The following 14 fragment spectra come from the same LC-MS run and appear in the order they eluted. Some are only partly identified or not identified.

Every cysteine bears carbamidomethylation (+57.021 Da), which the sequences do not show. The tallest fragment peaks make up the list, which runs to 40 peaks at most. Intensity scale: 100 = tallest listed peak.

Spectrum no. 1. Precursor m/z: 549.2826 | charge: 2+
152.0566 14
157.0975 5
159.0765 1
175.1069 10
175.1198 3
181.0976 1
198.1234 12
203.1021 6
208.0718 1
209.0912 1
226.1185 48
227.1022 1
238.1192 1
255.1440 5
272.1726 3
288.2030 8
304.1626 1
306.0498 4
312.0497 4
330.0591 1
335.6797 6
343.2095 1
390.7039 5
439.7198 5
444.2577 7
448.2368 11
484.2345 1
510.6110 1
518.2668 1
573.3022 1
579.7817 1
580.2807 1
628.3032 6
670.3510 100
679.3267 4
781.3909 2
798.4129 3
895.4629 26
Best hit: TTPQPETAPR (very strong)
Mods: none
Error: -0.6 ppm
Intensity explained: 81%
Peak assignments:
152.0566 14 ?
157.0975 5 ?
159.0765 1 ?
175.1069 10 a2
175.1198 3 y1
181.0976 1 ?
198.1234 12 int PQ-CO
203.1021 6 b2
208.0718 1 ?
209.0912 1 int PE-H2O
226.1185 48 int PQ
227.1022 1 int PE
238.1192 1 ?
255.1440 5 y2-NH3
272.1726 3 y2
288.2030 8 ?
304.1626 1 ?
306.0498 4 ?
312.0497 4 ?
330.0591 1 ?
335.6797 6 y6++
343.2095 1 y3
390.7039 5 y7-H2O++
439.7198 5 y8-NH3++
444.2577 7 y4
448.2368 11 y8++
484.2345 1 ?
510.6110 1 ?
518.2668 1 ?
573.3022 1 y5
579.7817 1 ?
580.2807 1 ?
628.3032 6 ?
670.3510 100 y6
679.3267 4 ?
781.3909 2 y7-NH3
798.4129 3 y7
895.4629 26 y8

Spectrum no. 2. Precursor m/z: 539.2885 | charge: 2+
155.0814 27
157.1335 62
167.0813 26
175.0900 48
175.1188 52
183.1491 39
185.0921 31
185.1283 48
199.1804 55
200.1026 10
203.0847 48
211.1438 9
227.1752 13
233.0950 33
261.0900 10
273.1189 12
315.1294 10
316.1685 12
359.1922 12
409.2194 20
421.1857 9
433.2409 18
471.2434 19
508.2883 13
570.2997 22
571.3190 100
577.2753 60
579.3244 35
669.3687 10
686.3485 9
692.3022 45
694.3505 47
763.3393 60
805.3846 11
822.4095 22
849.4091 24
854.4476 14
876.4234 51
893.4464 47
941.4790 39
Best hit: ALAQDAVSFR (very strong)
Mods: none
Error: +0.9 ppm
Intensity explained: 34%
Peak assignments:
155.0814 27 ?
157.1335 62 a2
167.0813 26 ?
175.0900 48 ?
175.1188 52 y1
183.1491 39 ?
185.0921 31 ?
185.1283 48 b2
199.1804 55 ?
200.1026 10 ?
203.0847 48 ?
211.1438 9 ?
227.1752 13 ?
233.0950 33 ?
261.0900 10 ?
273.1189 12 ?
315.1294 10 int AQD
316.1685 12 ?
359.1922 12 ?
409.2194 20 y3
421.1857 9 ?
433.2409 18 ?
471.2434 19 ?
508.2883 13 y4
570.2997 22 ?
571.3190 100 ?
577.2753 60 ?
579.3244 35 y5
669.3687 10 ?
686.3485 9 ?
692.3022 45 ?
694.3505 47 y6
763.3393 60 ?
805.3846 11 y7-NH3
822.4095 22 y7
849.4091 24 ?
854.4476 14 ?
876.4234 51 y8-NH3
893.4464 47 y8
941.4790 39 ?
Further peaks fit a co-eluting peptide: AMLADGVMDR [z=2] - b2 203.08, b3 316.17, y3 421.19, y5 577.28, y6 692.30, y7 763.34

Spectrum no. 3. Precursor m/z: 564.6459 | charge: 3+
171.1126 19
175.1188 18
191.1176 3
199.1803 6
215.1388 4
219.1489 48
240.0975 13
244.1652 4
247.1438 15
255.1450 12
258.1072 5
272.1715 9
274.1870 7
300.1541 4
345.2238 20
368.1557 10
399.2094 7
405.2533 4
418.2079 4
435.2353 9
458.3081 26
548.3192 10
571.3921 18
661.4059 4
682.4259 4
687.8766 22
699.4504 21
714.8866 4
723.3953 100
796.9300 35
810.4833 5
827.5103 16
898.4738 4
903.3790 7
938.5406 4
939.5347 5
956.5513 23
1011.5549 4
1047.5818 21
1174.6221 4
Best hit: VFAGNRPSTTLIYPR (very strong)
Mods: none
Error: +0.2 ppm
Intensity explained: 58%
Peak assignments:
171.1126 19 ?
175.1188 18 y1
191.1176 3 ?
199.1803 6 ?
215.1388 4 int TL
219.1489 48 a2
240.0975 13 ?
244.1652 4 ?
247.1438 15 b2
255.1450 12 y2-NH3
258.1072 5 ?
272.1715 9 y2
274.1870 7 ?
300.1541 4 ?
345.2238 20 ?
368.1557 10 ?
399.2094 7 int AGNR
405.2533 4 ?
418.2079 4 y3-NH3
435.2353 9 y3
458.3081 26 ?
548.3192 10 y4
571.3921 18 ?
661.4059 4 y5
682.4259 4 ?
687.8766 22 y12++
699.4504 21 ?
714.8866 4 y13-NH3++
723.3953 100 y13++
796.9300 35 y14++
810.4833 5 ?
827.5103 16 ?
898.4738 4 ?
903.3790 7 ?
938.5406 4 ?
939.5347 5 ?
956.5513 23 ?
1011.5549 4 ?
1047.5818 21 y9
1174.6221 4 ?
Further peaks fit a co-eluting peptide: AVEQQILAVR [z=2] - b2 171.11, y2 274.19, b3 300.15, y3 345.22, y4 458.31, y5 571.39, y6 699.45, y7 827.51, y8 956.55

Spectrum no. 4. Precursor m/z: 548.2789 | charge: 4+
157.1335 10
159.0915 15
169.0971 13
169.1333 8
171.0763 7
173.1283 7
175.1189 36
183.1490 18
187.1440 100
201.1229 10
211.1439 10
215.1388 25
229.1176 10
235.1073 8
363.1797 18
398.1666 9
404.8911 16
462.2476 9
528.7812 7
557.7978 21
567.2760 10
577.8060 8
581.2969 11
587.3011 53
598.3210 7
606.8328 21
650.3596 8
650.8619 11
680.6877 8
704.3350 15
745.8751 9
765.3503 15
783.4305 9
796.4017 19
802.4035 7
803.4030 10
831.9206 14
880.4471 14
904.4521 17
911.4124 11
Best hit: TLTDPATYDIRPEEAWRR (strong)
Mods: none
Error: -0.0 ppm
Intensity explained: 59%
Peak assignments:
157.1335 10 ?
159.0915 15 immonium W
169.0971 13 int PA
169.1333 8 ?
171.0763 7 ?
173.1283 7 ?
175.1189 36 y1
183.1490 18 ?
187.1440 100 a2
201.1229 10 int DI-CO
211.1439 10 ?
215.1388 25 b2
229.1176 10 int DI
235.1073 8 ?
363.1797 18 ?
398.1666 9 ?
404.8911 16 y9+++
462.2476 9 ?
528.7812 7 ?
557.7978 21 ?
567.2760 10 ?
577.8060 8 ?
581.2969 11 b6-H2O
587.3011 53 y14+++
598.3210 7 y9-NH3++
606.8328 21 y9++
650.3596 8 ?
650.8619 11 ?
680.6877 8 ?
704.3350 15 ?
745.8751 9 y11++
765.3503 15 ?
783.4305 9 ?
796.4017 19 y12++
802.4035 7 ?
803.4030 10 ?
831.9206 14 y13++
880.4471 14 y14++
904.4521 17 ?
911.4124 11 ?
Further peaks fit a co-eluting peptide: EQKPGQDFFPLTVHYQEK [z=4] - y4 567.28, y5 704.34, y6 803.40, y7 904.45

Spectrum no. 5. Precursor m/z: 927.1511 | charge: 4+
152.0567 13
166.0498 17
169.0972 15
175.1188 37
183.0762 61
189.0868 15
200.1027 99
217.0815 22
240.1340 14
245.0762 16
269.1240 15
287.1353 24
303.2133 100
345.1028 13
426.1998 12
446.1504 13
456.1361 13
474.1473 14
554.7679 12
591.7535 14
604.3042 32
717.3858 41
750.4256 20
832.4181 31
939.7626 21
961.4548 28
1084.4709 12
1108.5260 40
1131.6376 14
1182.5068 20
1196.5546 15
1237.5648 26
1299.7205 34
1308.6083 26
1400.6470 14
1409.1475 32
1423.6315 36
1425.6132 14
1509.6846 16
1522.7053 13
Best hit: AQSEGGDDEPAAADARPSDDDIVDAEFEDLGEDKR (strong)
Mods: none
Error: -2.2 ppm
Intensity explained: 79%
Peak assignments:
152.0567 13 ?
166.0498 17 ?
169.0972 15 int PA
175.1188 37 y1
183.0762 61 b2-NH3
189.0868 15 int SE-CO
200.1027 99 b2
217.0815 22 int SE
240.1340 14 int PAA
245.0762 16 int DE
269.1240 15 b3-H2O
287.1353 24 b3
303.2133 100 y2
345.1028 13 int GGDD
426.1998 12 int PAAAD
446.1504 13 ?
456.1361 13 ?
474.1473 14 ?
554.7679 12 y9++
591.7535 14 ?
604.3042 32 y5
717.3858 41 y6
750.4256 20 ?
832.4181 31 y7
939.7626 21 y26+++
961.4548 28 y8
1084.4709 12 ?
1108.5260 40 y9
1131.6376 14 ?
1182.5068 20 ?
1196.5546 15 y21++
1237.5648 26 y10
1299.7205 34 ?
1308.6083 26 y11
1400.6470 14 y26-NH3++
1409.1475 32 y26++
1423.6315 36 y12
1425.6132 14 ?
1509.6846 16 ?
1522.7053 13 y13

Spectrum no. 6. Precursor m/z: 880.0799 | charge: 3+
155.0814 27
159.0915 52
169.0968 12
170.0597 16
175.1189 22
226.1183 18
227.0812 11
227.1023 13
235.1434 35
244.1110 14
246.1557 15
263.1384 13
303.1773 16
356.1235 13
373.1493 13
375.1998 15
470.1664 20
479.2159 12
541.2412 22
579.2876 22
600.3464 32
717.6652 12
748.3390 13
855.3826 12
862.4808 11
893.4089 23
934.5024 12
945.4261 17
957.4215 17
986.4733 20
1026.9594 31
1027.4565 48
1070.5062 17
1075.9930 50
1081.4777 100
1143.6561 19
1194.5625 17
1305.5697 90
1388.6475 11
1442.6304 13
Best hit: VYGPAPGSYGLGMGHLPETYTDEAR (strong)
Mods: none
Error: +0.3 ppm
Intensity explained: 40%
Peak assignments:
155.0814 27 ?
159.0915 52 ?
169.0968 12 ?
170.0597 16 ?
175.1189 22 y1
226.1183 18 int GPA
227.0812 11 ?
227.1023 13 ?
235.1434 35 a2
244.1110 14 ?
246.1557 15 y2
263.1384 13 b2
303.1773 16 ?
356.1235 13 ?
373.1493 13 ?
375.1998 15 y3
470.1664 20 ?
479.2159 12 ?
541.2412 22 y9++
579.2876 22 ?
600.3464 32 ?
717.6652 12 ?
748.3390 13 ?
855.3826 12 y7
862.4808 11 ?
893.4089 23 ?
934.5024 12 ?
945.4261 17 ?
957.4215 17 ?
986.4733 20 ?
1026.9594 31 ?
1027.4565 48 y19++
1070.5062 17 ?
1075.9930 50 y20++
1081.4777 100 y9
1143.6561 19 ?
1194.5625 17 y10
1305.5697 90 ?
1388.6475 11 y12
1442.6304 13 ?
Further peaks fit a co-eluting peptide: WGENVYATQFHPEADAQDFEQR [z=3] - y2 303.18, b3 373.15, y4 579.29, y7 893.41, y11 1305.57, y12 1442.63

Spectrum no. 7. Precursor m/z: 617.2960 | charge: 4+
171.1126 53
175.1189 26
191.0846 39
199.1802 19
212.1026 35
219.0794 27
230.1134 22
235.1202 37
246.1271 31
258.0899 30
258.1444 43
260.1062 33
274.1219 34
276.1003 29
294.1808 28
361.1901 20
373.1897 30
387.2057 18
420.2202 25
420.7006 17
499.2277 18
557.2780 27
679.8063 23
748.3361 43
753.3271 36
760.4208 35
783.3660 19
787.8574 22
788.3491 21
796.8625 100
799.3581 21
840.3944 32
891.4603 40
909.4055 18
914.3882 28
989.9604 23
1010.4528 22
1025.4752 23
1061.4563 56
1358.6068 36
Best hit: MSGLVCLLPHGFEGQGPEHSSAR (very strong)
Mods: only the fixed ones
Error: -1.3 ppm
Intensity explained: 69%
Peak assignments:
171.1126 53 int GL
175.1189 26 y1
191.0846 39 a2
199.1802 19 ?
212.1026 35 ?
219.0794 27 b2
230.1134 22 ?
235.1202 37 int PH
246.1271 31 int CL-CO
258.0899 30 b3-H2O
258.1444 43 int SGL
260.1062 33 int VC
274.1219 34 int CL
276.1003 29 b3
294.1808 28 ?
361.1901 20 ?
373.1897 30 int LVC
387.2057 18 int CLL
420.2202 25 y4
420.7006 17 y8++
499.2277 18 y14+++
557.2780 27 y5
679.8063 23 y13++
748.3361 43 y14++
753.3271 36 ?
760.4208 35 ?
783.3660 19 y7
787.8574 22 y15-H2O++
788.3491 21 y15-NH3++
796.8625 100 y15++
799.3581 21 ?
840.3944 32 y8
891.4603 40 ?
909.4055 18 ?
914.3882 28 ?
989.9604 23 y18++
1010.4528 22 ?
1025.4752 23 y10
1061.4563 56 ?
1358.6068 36 y13

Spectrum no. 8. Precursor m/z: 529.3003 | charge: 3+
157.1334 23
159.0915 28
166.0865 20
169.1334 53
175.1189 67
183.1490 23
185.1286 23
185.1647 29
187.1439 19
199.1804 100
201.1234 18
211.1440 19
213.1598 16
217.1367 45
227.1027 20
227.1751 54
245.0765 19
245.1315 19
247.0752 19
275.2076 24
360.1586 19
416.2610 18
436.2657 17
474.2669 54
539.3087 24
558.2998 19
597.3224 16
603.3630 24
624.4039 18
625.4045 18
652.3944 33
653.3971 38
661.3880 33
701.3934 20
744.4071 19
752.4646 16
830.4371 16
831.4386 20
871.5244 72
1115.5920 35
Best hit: ILLMDEPLSALDKK (strong)
Mods: none
Error: -0.4 ppm
Intensity explained: 33%
Peak assignments:
157.1334 23 ?
159.0915 28 ?
166.0865 20 ?
169.1334 53 ?
175.1189 67 ?
183.1490 23 ?
185.1286 23 ?
185.1647 29 ?
187.1439 19 ?
199.1804 100 a2
201.1234 18 ?
211.1440 19 ?
213.1598 16 ?
217.1367 45 ?
227.1027 20 ?
227.1751 54 b2
245.0765 19 ?
245.1315 19 ?
247.0752 19 ?
275.2076 24 y2
360.1586 19 int LMD
416.2610 18 ?
436.2657 17 y8++
474.2669 54 ?
539.3087 24 ?
558.2998 19 y10++
597.3224 16 int PLSALD
603.3630 24 ?
624.4039 18 ?
625.4045 18 ?
652.3944 33 ?
653.3971 38 ?
661.3880 33 y6
701.3934 20 ?
744.4071 19 ?
752.4646 16 ?
830.4371 16 ?
831.4386 20 ?
871.5244 72 y8
1115.5920 35 y10

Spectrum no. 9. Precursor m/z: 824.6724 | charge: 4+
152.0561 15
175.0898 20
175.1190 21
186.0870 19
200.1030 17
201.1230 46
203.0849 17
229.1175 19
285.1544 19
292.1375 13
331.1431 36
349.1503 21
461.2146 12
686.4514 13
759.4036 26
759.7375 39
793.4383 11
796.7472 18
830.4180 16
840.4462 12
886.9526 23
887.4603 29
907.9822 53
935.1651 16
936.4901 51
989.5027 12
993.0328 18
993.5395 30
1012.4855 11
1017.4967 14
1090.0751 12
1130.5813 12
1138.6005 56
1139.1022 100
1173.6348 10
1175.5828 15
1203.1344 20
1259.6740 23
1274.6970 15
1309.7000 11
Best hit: MAQYGQVIEPGHIVLSGSFIRPVECPPGTR (strong)
Mods: only the fixed ones
Error: -1.1 ppm
Intensity explained: 63%
Peak assignments:
152.0561 15 ?
175.0898 20 a2
175.1190 21 y1
186.0870 19 ?
200.1030 17 ?
201.1230 46 ?
203.0849 17 b2
229.1175 19 ?
285.1544 19 int GQV
292.1375 13 ?
331.1431 36 b3
349.1503 21 int QYG
461.2146 12 ?
686.4514 13 ?
759.4036 26 y21+++
759.7375 39 y21+++ 13C
793.4383 11 ?
796.7472 18 ?
830.4180 16 y15++
840.4462 12 ?
886.9526 23 y16++
887.4603 29 y16++ 13C
907.9822 53 ?
935.1651 16 ?
936.4901 51 y17++
989.5027 12 ?
993.0328 18 y18++
993.5395 30 y18++ 13C
1012.4855 11 y9
1017.4967 14 ?
1090.0751 12 y20++
1130.5813 12 ?
1138.6005 56 y21++
1139.1022 100 y21++ 13C
1173.6348 10 ?
1175.5828 15 ?
1203.1344 20 y22++
1259.6740 23 y23++
1274.6970 15 ?
1309.7000 11 ?

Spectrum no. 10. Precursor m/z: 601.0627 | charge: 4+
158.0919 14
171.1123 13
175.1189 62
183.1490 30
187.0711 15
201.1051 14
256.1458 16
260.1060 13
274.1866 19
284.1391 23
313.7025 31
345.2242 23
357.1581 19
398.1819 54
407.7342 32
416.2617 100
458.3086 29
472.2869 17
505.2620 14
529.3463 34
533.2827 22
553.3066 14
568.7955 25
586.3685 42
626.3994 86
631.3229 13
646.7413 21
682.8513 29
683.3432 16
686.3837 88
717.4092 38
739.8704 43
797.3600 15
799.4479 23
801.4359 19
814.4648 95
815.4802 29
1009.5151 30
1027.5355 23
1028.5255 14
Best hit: EPHGVTGHIVPWNYPMQIIGR (strong)
Mods: none
Error: +2.3 ppm
Intensity explained: 38%
Peak assignments:
158.0919 14 y1-NH3
171.1123 13 ?
175.1189 62 y1
183.1490 30 ?
187.0711 15 ?
201.1051 14 ?
256.1458 16 ?
260.1060 13 ?
274.1866 19 ?
284.1391 23 ?
313.7025 31 ?
345.2242 23 y3
357.1581 19 int PMQ
398.1819 54 int PWN
407.7342 32 y7++
416.2617 100 ?
458.3086 29 y4
472.2869 17 ?
505.2620 14 b10-H2O++
529.3463 34 ?
533.2827 22 ?
553.3066 14 ?
568.7955 25 ?
586.3685 42 y5
626.3994 86 ?
631.3229 13 ?
646.7413 21 ?
682.8513 29 ?
683.3432 16 ?
686.3837 88 ?
717.4092 38 y6
739.8704 43 ?
797.3600 15 ?
799.4479 23 ?
801.4359 19 ?
814.4648 95 y7
815.4802 29 ?
1009.5151 30 b10-H2O
1027.5355 23 b10
1028.5255 14 ?

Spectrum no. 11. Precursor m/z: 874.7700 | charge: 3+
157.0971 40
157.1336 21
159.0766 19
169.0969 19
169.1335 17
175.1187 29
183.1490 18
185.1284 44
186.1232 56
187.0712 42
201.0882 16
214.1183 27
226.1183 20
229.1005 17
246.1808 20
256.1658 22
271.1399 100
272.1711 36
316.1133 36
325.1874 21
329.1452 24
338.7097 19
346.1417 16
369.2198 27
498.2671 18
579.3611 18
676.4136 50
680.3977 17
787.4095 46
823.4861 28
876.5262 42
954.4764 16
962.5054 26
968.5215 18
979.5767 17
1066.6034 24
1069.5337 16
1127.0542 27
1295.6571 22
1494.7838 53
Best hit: GVNVDMVFEHPGESTFPVSTFVVK (strong)
Mods: none
Error: +1.8 ppm
Intensity explained: 32%
Peak assignments:
157.0971 40 b2
157.1336 21 ?
159.0766 19 ?
169.0969 19 ?
169.1335 17 ?
175.1187 29 ?
183.1490 18 ?
185.1284 44 ?
186.1232 56 ?
187.0712 42 ?
201.0882 16 ?
214.1183 27 ?
226.1183 20 ?
229.1005 17 ?
246.1808 20 y2
256.1658 22 ?
271.1399 100 b3
272.1711 36 ?
316.1133 36 ?
325.1874 21 ?
329.1452 24 int NVD
338.7097 19 ?
346.1417 16 int VDM
369.2198 27 ?
498.2671 18 ?
579.3611 18 ?
676.4136 50 ?
680.3977 17 y6
787.4095 46 ?
823.4861 28 ?
876.5262 42 y8
954.4764 16 y17++
962.5054 26 ?
968.5215 18 ?
979.5767 17 ?
1066.6034 24 ?
1069.5337 16 y19++
1127.0542 27 y20++
1295.6571 22 ?
1494.7838 53 y14

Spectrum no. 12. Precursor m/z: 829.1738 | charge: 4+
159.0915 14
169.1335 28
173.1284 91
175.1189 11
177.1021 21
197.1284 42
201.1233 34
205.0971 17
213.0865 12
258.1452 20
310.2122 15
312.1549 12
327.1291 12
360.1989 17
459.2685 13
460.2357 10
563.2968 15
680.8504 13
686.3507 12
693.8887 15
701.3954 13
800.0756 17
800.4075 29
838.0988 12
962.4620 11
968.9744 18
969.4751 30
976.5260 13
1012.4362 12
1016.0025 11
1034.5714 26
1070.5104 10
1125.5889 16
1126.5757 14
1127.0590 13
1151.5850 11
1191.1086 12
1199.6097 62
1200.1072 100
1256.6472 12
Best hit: TVGFSDPVLPGTLFDEHDVRPAFLAEDQIK (weak)
Peak assignments:
159.0915 14 ?
169.1335 28 ?
173.1284 91 a2
175.1189 11 ?
177.1021 21 ?
197.1284 42 ?
201.1233 34 b2
205.0971 17 ?
213.0865 12 ?
258.1452 20 b3
310.2122 15 int PVL
312.1549 12 int DPV
327.1291 12 ?
360.1989 17 ?
459.2685 13 ?
460.2357 10 ?
563.2968 15 ?
680.8504 13 ?
686.3507 12 ?
693.8887 15 y12++
701.3954 13 ?
800.0756 17 y21+++
800.4075 29 y21+++ 13C
838.0988 12 ?
962.4620 11 ?
968.9744 18 ?
969.4751 30 ?
976.5260 13 ?
1012.4362 12 ?
1016.0025 11 ?
1034.5714 26 ?
1070.5104 10 ?
1125.5889 16 ?
1126.5757 14 ?
1127.0590 13 ?
1151.5850 11 ?
1191.1086 12 y21-NH3++
1199.6097 62 y21++
1200.1072 100 y21++ 13C
1256.6472 12 ?

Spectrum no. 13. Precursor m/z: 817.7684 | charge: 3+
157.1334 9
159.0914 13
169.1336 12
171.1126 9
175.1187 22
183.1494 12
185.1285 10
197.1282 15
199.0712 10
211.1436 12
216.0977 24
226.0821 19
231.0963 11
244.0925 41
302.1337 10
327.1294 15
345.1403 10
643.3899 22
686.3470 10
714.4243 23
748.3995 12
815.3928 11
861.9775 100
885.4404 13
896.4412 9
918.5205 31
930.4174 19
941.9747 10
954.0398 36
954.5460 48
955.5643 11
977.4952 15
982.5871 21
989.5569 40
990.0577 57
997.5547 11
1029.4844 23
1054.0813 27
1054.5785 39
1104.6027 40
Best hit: NETEAALPALREEEAIAGAVLQR (strong)
Mods: none
Error: +2.8 ppm
Intensity explained: 77%
Peak assignments:
157.1334 9 int AL-CO
159.0914 13 ?
169.1336 12 ?
171.1126 9 int AV
175.1187 22 y1
183.1494 12 int LP-CO
185.1285 10 int AL
197.1282 15 ?
199.0712 10 ?
211.1436 12 int LP
216.0977 24 a2
226.0821 19 b2-H2O
231.0963 11 int ET
244.0925 41 b2
302.1337 10 int TEA
327.1294 15 b3-H2O
345.1403 10 b3
643.3899 22 y6
686.3470 10 ?
714.4243 23 y7
748.3995 12 ?
815.3928 11 ?
861.9775 100 y16++
885.4404 13 ?
896.4412 9 b17-NH3++
918.5205 31 y17++
930.4174 19 ?
941.9747 10 ?
954.0398 36 y18++
954.5460 48 y18++ 13C
955.5643 11 ?
977.4952 15 ?
982.5871 21 ?
989.5569 40 y19++
990.0577 57 y19++ 13C
997.5547 11 ?
1029.4844 23 ?
1054.0813 27 y20++
1054.5785 39 y20++ 13C
1104.6027 40 y21++

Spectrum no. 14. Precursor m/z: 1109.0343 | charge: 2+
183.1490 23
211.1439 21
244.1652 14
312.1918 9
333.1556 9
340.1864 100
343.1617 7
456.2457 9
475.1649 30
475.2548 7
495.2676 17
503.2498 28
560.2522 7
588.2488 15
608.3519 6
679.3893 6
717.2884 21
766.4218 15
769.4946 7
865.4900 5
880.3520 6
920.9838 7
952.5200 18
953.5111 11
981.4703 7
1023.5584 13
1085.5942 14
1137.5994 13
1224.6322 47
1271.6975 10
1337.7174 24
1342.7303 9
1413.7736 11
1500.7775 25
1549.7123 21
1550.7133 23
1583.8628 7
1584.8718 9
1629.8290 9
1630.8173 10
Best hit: DAGVLVLPGTM[Oxidation]FMPEGDPAGAR (very weak); alternatively DAGVLVLPGTMFM[Oxidation]PEGDPAGAR (very weak)
Peak assignments for the first candidate:
183.1490 23 ?
211.1439 21 ?
244.1652 14 ?
312.1918 9 ?
333.1556 9 ?
340.1864 100 ?
343.1617 7 b4
456.2457 9 b5
475.1649 30 ?
475.2548 7 ?
495.2676 17 ?
503.2498 28 ?
560.2522 7 ?
588.2488 15 ?
608.3519 6 ?
679.3893 6 ?
717.2884 21 ?
766.4218 15 ?
769.4946 7 ?
865.4900 5 ?
880.3520 6 ?
920.9838 7 ?
952.5200 18 ?
953.5111 11 ?
981.4703 7 ?
1023.5584 13 ?
1085.5942 14 ?
1137.5994 13 ?
1224.6322 47 ?
1271.6975 10 ?
1337.7174 24 ?
1342.7303 9 ?
1413.7736 11 ?
1500.7775 25 ?
1549.7123 21 ?
1550.7133 23 ?
1583.8628 7 ?
1584.8718 9 ?
1629.8290 9 ?
1630.8173 10 ?

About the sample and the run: The study's record names Alteromonas macleodii and Ruegeria pomeroyi DSS-3. The proteins underwent trypsin digestion. Acquisition instrument: Orbitrap Fusion.